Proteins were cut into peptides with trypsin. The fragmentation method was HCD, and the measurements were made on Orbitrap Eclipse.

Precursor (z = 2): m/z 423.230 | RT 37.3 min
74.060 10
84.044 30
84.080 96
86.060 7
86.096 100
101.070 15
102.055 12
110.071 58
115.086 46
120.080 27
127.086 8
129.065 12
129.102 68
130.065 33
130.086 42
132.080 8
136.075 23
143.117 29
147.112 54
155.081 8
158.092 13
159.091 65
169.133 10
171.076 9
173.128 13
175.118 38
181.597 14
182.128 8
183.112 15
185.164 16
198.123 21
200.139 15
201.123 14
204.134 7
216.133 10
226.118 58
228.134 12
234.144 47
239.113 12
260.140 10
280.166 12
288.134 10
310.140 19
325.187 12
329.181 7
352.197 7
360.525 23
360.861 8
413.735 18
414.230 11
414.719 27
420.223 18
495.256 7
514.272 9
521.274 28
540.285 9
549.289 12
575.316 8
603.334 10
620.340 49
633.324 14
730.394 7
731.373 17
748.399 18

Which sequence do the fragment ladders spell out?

The precursor, m/z 423.230 with charge state 2+, has neutral mass 844.445 Da.

y ladder, starting at 19.018 for water plus a proton, read from the C-terminus:
y1 147.112: +128.094 = K
y2 234.144: +87.032 = S
y3 420.223: +186.079 = W
y4 521.274: +101.051 = T
y5 620.340: +99.066 = V
y6 748.399: +128.059 = Q
Step from the final y ion to the whole peptide (MH+): 97.05 = P

b ladder from the N-terminus, baseline proton = 1.007:
b2 226.118: +225.111 = a gap that may be P + Q (this step gives no order)
b3 325.187: +99.069 = V

The peptide assignment is PQVTWSK, for which the calculated mass is 844.444 Da.

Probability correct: 99%
Peak identities: 84.080 imm. K-NH3, 129.102 y1-H2O, 159.091 imm. W, 226.118 b2, 147.112 y1, 620.340 y5, 234.144 y2, 130.086 y1-NH3, 84.044 imm. Q-NH3, 521.274 y4, 414.719 parent-NH3++, 198.123 a2, 420.223 y3, 748.399 y6, 731.373 y6-NH3, 101.070 imm. Q, 325.187 b3, 74.060 imm. T, 216.133 y2-H2O, 730.394 y6-H2O, 329.181 internal-QVT